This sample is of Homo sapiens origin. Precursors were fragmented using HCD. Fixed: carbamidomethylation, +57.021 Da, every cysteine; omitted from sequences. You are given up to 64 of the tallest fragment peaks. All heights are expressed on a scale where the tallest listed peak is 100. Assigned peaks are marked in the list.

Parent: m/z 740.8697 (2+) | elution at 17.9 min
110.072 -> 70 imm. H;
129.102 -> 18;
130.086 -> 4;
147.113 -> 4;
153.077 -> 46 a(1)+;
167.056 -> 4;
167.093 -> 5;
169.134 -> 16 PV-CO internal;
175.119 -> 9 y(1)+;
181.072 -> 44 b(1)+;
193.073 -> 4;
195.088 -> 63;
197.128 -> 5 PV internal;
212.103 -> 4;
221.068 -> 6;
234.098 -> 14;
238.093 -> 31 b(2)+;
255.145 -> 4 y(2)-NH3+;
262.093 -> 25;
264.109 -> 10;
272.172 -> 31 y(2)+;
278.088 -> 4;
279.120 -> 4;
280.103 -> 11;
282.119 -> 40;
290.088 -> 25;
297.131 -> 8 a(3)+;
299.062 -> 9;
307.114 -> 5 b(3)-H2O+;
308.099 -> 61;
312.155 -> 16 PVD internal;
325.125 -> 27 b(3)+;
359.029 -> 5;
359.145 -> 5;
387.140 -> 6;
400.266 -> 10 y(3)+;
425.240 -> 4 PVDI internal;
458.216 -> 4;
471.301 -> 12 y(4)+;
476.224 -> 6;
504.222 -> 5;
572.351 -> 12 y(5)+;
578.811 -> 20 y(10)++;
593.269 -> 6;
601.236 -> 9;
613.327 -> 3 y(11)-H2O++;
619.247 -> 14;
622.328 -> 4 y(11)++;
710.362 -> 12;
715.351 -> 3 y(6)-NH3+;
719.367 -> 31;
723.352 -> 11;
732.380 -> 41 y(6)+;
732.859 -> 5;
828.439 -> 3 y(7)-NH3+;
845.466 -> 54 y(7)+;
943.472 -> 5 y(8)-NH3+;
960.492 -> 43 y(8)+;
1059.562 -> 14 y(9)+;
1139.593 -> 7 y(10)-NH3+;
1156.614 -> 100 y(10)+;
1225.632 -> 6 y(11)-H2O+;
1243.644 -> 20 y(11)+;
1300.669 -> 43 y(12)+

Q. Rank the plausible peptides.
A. (carb)-HGSPVDICTAKPR (confident, 99%)

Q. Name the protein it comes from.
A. Antithrombin-III (SERPINC1, P01008), residues 33 to 45.

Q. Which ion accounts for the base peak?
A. Ion y(10)+ is the peak at m/z 1156.614: the last 10 residues (PVDICTAKPR), charge 1+.

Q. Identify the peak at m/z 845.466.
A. m/z 845.466 is y(7)+: the last 7 residues (ICTAKPR), charge 1+.

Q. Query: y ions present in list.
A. y1, y2, y3, y4, y5, y6, y7, y8, y9, y10, y11 and y12.